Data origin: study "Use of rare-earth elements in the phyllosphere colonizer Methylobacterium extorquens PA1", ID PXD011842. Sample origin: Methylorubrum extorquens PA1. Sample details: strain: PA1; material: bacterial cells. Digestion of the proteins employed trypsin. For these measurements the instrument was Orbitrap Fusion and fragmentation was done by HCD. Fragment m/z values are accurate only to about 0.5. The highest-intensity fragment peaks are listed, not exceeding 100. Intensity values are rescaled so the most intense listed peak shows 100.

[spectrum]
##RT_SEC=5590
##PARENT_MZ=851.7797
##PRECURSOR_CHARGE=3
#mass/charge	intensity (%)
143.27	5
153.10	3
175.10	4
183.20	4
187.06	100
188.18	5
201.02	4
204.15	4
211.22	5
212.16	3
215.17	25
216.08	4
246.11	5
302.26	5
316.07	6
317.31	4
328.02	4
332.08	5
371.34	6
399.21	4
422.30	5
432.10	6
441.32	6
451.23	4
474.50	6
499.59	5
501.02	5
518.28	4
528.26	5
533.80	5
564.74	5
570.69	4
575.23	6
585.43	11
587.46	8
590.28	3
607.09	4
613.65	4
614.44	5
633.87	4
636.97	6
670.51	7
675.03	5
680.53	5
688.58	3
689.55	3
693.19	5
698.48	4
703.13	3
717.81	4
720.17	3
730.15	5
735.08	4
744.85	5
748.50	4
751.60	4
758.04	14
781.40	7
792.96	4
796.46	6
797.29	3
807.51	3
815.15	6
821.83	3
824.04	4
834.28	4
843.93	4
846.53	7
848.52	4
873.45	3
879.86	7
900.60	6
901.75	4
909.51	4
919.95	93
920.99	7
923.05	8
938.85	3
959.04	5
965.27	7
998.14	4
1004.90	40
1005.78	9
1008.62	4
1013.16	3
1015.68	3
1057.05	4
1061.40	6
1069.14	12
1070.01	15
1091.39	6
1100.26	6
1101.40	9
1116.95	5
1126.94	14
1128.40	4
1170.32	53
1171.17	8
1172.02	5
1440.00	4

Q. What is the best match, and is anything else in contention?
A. TLSDEGLPLLGWRDVPVDSADLGK - secure

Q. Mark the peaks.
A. 187.06 = a2, 204.15 = y2, 215.17 = b2, 302.26 = b3, 399.21 = b4-H2O, 432.10 = y4, 528.26 = b5-H2O, 585.43 = b6-H2O, 590.28 = y6, 758.04 = y14 2+, 919.95 = y17 2+, 1004.90 = y19 2+, 1069.14 = y20 2+, 1126.94 = y21 2+, 1170.32 = y22 2+

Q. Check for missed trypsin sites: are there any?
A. Total missed: 1 (after R13).